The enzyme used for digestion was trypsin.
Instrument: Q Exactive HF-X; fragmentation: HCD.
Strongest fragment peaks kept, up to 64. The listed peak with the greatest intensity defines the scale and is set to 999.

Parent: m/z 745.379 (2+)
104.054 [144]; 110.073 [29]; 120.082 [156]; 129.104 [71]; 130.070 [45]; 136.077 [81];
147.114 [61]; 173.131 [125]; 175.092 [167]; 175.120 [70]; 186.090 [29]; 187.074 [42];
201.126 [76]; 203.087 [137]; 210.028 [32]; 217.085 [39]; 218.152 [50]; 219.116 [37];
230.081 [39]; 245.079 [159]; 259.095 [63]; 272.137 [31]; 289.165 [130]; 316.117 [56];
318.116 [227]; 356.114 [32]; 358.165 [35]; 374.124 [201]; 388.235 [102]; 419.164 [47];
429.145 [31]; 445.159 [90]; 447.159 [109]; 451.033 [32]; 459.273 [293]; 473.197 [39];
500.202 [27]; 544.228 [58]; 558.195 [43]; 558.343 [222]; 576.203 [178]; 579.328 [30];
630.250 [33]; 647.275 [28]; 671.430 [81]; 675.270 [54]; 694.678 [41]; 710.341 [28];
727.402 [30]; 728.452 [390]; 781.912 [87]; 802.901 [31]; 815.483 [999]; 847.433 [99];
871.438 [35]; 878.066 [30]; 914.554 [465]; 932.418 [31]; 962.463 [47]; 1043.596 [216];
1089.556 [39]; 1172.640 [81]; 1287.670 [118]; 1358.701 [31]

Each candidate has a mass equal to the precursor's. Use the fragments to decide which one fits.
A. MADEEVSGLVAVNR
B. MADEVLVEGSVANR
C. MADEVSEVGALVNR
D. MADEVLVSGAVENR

The answer is A.

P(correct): 99%
Peak identities:
* 104.054 = M immonium
* 175.092 = a2
* 175.120 = y1
* 187.074 = internal AD
* 203.087 = b2
* 217.085 = internal DE-CO
* 245.079 = internal DE
* 259.095 = internal EE
* 272.137 = y2-NH3
* 289.165 = y2
* 316.117 = internal ADE
* 318.116 = b3
* 356.114 = internal DEE-H2O
* 358.165 = internal EEV
* 374.124 = internal DEE
* 388.235 = y3
* 419.164 = a4
* 429.145 = b4-H2O
* 445.159 = internal ADEE
* 447.159 = b4
* 459.273 = y4
* 558.195 = b5-H2O
* 558.343 = y5
* 576.203 = b5
* 647.275 = a6
* 671.430 = y6
* 675.270 = b6
* 728.452 = y7
* 815.483 = y8
* 914.554 = y9
* 932.418 = b9
* 1043.596 = y10
* 1172.640 = y11
* 1287.670 = y12
* 1358.701 = y13